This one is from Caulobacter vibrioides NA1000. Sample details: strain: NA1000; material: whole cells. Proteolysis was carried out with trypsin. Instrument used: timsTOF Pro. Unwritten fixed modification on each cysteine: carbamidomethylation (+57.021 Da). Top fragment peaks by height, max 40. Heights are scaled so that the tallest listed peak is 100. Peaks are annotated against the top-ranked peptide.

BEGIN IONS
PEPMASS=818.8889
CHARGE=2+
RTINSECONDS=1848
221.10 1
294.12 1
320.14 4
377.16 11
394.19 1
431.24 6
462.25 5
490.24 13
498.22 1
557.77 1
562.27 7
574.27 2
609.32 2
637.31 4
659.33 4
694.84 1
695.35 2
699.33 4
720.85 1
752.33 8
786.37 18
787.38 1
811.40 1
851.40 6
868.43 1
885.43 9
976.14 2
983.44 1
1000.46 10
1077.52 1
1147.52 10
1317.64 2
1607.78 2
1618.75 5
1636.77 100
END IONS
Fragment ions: y4+ at 431.24; y5+ at 562.27; y6+ at 699.33; y7+ at 786.37; y8+ at 885.43; y9+ at 1000.46; y10+ at 1147.52; y10++ at 574.27; y12+ at 1317.64; y12++ at 659.33; y13++ at 694.84; b3+ at 320.14; b4+ at 377.16; b5+ at 490.24; b6+ at 637.31; b7+ at 752.33; b8+ at 851.40; y9-NH3+ at 983.44; a5+ at 462.25; a6+ at 609.32; p+ at 1636.77; y13++ isotope at 695.35
Assignment: (-18.01)-EHAGLFDVSHMGQAR, probability 0.70; something else, probability 0.30
Neutral mass: 1635.763 Da